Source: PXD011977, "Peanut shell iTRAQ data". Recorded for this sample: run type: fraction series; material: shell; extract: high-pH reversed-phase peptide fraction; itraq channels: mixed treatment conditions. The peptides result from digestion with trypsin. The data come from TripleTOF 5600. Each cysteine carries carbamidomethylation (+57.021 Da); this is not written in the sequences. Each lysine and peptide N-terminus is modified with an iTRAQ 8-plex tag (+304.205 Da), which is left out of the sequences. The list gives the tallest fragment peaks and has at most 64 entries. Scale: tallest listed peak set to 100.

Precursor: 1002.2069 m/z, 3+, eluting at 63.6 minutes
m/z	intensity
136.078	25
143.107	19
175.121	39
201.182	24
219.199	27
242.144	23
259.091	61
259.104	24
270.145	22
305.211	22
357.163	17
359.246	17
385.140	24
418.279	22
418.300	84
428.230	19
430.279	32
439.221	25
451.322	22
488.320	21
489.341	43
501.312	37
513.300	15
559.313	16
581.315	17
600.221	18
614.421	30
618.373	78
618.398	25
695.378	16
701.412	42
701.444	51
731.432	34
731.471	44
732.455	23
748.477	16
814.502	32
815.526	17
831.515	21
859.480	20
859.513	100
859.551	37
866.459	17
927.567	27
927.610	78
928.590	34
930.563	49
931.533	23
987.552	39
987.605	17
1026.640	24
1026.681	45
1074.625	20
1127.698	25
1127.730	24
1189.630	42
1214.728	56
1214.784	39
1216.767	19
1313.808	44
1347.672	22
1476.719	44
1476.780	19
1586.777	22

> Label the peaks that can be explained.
{"y(1)": 175.121, "y(3)": 359.246, "y(4)": 430.279, "y(5)": 501.312, "y(7)": 701.444, "y(8)": 814.502, "y(9)": 927.610, "y(10)": 1026.681, "y(11)": 1127.730, "y(12)": 1214.728, "y(13)": 1313.808, "b(1)": 418.300, "b(2)": 489.341, "b(3)": 618.373, "b(4)": 731.471, "b(5)": 859.513, "b(6)": 930.563, "b(7)": 987.605, "b(8)": 1074.625, "b(9)": 1189.630, "b(12)": 1476.780, "b(13)-18": 1586.777}

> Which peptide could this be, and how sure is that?
LAEIQAGSDGTEQSVSTVLLSLAAALR [very strong, 99%]

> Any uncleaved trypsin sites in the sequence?
Zero.

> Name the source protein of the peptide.
Histidine--tRNA ligase, cytoplasmic (Ahy_A04g021479, A0A445DKF6), residues 233 to 259; it is shared, with other genes numbering 1.

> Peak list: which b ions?
b1, b2, b3, b4, b5, b6, b7, b8, b9 and b12.